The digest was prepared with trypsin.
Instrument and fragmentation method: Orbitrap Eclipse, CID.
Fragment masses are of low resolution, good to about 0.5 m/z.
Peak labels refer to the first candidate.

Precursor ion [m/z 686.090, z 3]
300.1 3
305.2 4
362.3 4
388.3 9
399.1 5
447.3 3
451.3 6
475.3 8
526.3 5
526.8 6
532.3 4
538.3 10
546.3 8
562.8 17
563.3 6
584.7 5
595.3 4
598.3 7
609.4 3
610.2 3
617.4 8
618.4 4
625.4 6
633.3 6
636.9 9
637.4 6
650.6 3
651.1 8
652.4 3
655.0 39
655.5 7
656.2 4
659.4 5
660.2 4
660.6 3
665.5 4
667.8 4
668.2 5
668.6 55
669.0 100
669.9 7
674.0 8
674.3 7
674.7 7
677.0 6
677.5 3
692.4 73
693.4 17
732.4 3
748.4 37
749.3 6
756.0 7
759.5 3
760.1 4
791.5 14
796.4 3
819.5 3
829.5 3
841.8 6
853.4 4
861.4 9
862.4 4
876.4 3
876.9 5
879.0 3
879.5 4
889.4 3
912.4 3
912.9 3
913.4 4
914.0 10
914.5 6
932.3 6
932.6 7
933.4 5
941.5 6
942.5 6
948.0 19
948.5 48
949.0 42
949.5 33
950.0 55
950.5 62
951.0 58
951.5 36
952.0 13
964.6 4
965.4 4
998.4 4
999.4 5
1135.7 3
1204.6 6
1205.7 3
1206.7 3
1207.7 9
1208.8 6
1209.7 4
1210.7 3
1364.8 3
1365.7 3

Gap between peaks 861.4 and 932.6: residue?
Peak-to-peak difference 71.2; matches alanine (A), residue mass 71.0.

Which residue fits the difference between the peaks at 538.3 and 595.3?
They sit 57.0 apart, and that matches glycine (G) (residue mass 57.0).

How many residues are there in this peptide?
The peptide is 12 residues long.

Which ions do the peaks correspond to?
451.3 -> y1 +K(+304.21), 538.3 -> y2 +S, 595.3 -> y3 +G, 692.4 -> y4 +P, 562.8 -> y5++ +K(+304.21), 655.0 -> y7++ +IA, 756.0 -> y9++ +SD, 791.5 -> y10++ +A, 362.3 -> b1 +(+304.21)-G, 475.3 -> b2 +I, 546.3 -> b3 +A, 633.3 -> b4 +S, 748.4 -> b5 +D, 861.4 -> b6 +I, 932.6 -> b7 +A, 1364.8 -> b8 +K(+304.21), 674.0 -> b8-H2O++, 447.3 -> a2, 693.4 -> y4 iso1, 749.3 -> b5 iso1, 862.4 -> b6 iso1, 933.4 -> b7 iso1, 1365.7 -> b8 iso1

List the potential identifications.
#1 (+304.21)-GIASDIAK(+304.21)PGSK(+304.21) | 99%